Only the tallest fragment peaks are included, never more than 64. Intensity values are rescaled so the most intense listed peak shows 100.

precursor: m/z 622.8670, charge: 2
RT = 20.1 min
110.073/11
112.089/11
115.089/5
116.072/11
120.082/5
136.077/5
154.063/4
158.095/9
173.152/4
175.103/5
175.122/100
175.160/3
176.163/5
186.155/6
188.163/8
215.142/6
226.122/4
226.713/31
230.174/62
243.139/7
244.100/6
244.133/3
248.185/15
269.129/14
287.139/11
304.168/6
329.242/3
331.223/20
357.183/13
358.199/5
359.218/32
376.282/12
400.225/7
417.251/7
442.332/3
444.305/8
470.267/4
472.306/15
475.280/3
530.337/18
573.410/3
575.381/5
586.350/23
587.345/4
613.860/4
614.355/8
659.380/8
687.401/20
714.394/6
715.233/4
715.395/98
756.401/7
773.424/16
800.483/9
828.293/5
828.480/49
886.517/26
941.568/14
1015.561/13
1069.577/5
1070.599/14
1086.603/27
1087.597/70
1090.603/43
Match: [TMT6plex]-EINEIIER
How sure: 0.99
Chemical formula: C51[13C]4H94N13[15N]O18; Precursor mass error: +17.6 ppm; Bonds covered: 7 of 7; Stretches of unproven order: none
Labelled peaks: 175.122 y1, 715.395 b4, 230.174 intact tag, 828.480 b5, 359.218 b1, 886.517 y7, 586.350 b3, 687.401 a4, 331.223 a1, 530.337 y4, 773.424 y6, 472.306 b2, 1070.599 b7, 941.568 b6, 357.183 int INE, 112.089 Imm-R-NH3, 287.139 y2-NH3, 158.095 y1-NH3, 800.483 a5, 614.355 p-NH3++, 659.380 y5, 444.305 a2, 400.225 y3-NH3, 243.139 int EI, 756.401 y6-NH3, 417.251 y3, 215.142 int EI-CO, 304.168 y2, 244.100 int NE, 470.267 int INEI, 613.860 p-H2O++, 587.345 b3 isotope

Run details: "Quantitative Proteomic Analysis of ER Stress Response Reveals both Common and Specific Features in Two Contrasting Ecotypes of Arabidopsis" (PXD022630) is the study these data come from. Biological source: Arabidopsis thaliana. Experimental condition: material: whole seedlings. The digestion used trypsin. MS2 spectra: HCD, acquired on Q Exactive.